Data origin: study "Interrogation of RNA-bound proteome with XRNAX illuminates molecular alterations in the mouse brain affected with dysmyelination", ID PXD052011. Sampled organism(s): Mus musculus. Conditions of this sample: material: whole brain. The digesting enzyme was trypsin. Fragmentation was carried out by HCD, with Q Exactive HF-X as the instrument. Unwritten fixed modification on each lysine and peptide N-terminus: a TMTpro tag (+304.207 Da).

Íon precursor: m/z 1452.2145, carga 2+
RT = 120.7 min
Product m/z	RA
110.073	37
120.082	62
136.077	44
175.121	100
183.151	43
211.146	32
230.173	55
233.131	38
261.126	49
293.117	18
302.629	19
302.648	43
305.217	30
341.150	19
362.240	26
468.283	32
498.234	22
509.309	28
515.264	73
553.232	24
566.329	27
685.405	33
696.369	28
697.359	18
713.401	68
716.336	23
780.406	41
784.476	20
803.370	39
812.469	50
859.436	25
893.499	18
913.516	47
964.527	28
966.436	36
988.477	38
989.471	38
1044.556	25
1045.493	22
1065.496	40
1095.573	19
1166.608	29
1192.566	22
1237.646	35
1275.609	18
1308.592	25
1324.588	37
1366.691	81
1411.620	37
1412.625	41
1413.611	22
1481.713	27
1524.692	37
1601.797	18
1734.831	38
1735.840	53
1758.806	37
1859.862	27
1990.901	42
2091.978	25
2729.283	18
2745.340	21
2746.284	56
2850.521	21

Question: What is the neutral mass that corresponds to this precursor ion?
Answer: It is 2902.414 Da, since (m/z − 1.00728) × 2 gives that value.

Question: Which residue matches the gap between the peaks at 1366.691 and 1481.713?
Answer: Observed difference: 115.022. Matching residue: aspartate (D). Residue mass: 115.027.

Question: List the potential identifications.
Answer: GFGFVTMTNYDEAAMAIASLNGYR (prob. 0.90)

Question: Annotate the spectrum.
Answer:
120.082 → imm(F)
136.077 → imm(Y)
175.121 → y(1)
305.217 → tag ion
362.240 → b(1)
509.309 → b(2)
566.329 → b(3)
685.405 → a(4)
713.401 → b(4)
780.406 → y(7)
784.476 → a(5)
812.469 → b(5)
893.499 → y(8)
913.516 → b(6)
964.527 → y(9)
1044.556 → b(7)
1095.573 → y(10)
1166.608 → y(11)
1237.646 → y(12)
1366.691 → y(13)
1481.713 → y(14)
1758.806 → y(16)
1859.862 → y(17)
1990.901 → y(18)
2091.978 → y(19)
2729.283 → b(23)

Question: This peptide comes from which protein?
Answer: ELAV-like protein 4 (Elavl4, Q61701), residues 344 to 367; number of other genes with the same peptide: 2.